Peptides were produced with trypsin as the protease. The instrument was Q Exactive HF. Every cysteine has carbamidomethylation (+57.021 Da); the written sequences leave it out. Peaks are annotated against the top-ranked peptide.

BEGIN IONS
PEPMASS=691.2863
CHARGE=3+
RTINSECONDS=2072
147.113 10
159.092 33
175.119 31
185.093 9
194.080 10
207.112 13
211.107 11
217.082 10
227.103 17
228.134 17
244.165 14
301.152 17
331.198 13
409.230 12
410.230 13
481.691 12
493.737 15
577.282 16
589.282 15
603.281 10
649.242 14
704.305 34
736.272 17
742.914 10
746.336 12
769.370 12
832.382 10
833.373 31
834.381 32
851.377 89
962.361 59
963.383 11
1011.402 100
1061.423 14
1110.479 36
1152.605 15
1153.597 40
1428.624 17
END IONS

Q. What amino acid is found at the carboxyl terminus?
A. K = lysine.

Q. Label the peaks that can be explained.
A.
m/z 147.113: y1
m/z 244.165: y2
m/z 331.198: y3
m/z 589.282: y5
m/z 704.305: y6
m/z 851.377: y7
m/z 1011.402: y8
m/z 1110.479: y9
m/z 649.242: b5
m/z 736.272: b6
m/z 962.361: b8
m/z 481.691: b8++
m/z 1061.423: b9
m/z 963.383: b16++
m/z 833.373: y7-H2O
m/z 185.093: int SP
m/z 217.082: int ES
m/z 227.103: int PE
m/z 834.381: y7-H2O isotope

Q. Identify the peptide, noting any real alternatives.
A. CCKAESPEVCFN[Deamidated]EESPK (secure)